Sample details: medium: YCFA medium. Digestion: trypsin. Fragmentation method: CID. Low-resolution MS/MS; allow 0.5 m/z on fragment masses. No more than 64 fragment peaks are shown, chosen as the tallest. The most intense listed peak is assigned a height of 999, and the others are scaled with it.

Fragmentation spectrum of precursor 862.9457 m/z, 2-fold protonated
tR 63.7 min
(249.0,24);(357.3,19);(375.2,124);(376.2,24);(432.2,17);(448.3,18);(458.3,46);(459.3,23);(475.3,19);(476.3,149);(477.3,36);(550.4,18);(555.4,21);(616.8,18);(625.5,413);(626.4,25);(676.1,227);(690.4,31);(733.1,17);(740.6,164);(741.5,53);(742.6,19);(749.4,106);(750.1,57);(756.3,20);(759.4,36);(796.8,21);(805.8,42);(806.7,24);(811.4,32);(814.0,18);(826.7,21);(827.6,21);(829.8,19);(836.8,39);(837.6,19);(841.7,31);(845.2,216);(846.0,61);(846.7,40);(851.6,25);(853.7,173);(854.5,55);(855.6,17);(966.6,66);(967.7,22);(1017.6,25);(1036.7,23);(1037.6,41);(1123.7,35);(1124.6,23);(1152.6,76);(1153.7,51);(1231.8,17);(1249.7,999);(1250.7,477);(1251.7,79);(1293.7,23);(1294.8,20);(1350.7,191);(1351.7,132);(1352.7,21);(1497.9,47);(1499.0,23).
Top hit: NLFTPN[+0.9840]AIYTNASGLK
Reliability: almost certain
Modifications: deamidation on N6
Precursor error: -0.7 ppm
Bond coverage: 8 of 15
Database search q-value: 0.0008
Protein: 5'-nucleotidase (SAMN02745229_03951, A0A1M6FPE3)
Position in protein: 157-172
Precursor neutral mass: 1723.877 Da
Order not shown by the fragments: N1-L2, I8-Y9, T10-N11, A12-K16
Ions assigned: 475.3 -> y5 | 690.4 -> y7 | 966.6 -> y9 | 1037.6 -> y10 | 1152.6 -> y11 | 1249.7 -> y12 | 625.5 -> y12 2+ | 1350.7 -> y13 | 676.1 -> y13 2+ | 1497.9 -> y14 | 749.4 -> y14 2+ | 375.2 -> b3 | 476.3 -> b4 | 759.4 -> b7 | 740.6 -> y14-H2O 2+ | 357.3 -> b3-H2O | 555.4 -> b5-H2O | 1017.6 -> b9-H2O | 1293.7 -> a12 | 376.2 -> b3 isotope | 477.3 -> b4 isotope | 967.7 -> y9 isotope | 1153.7 -> y11 isotope | 1351.7 -> y13 isotope | 1499.0 -> y14 isotope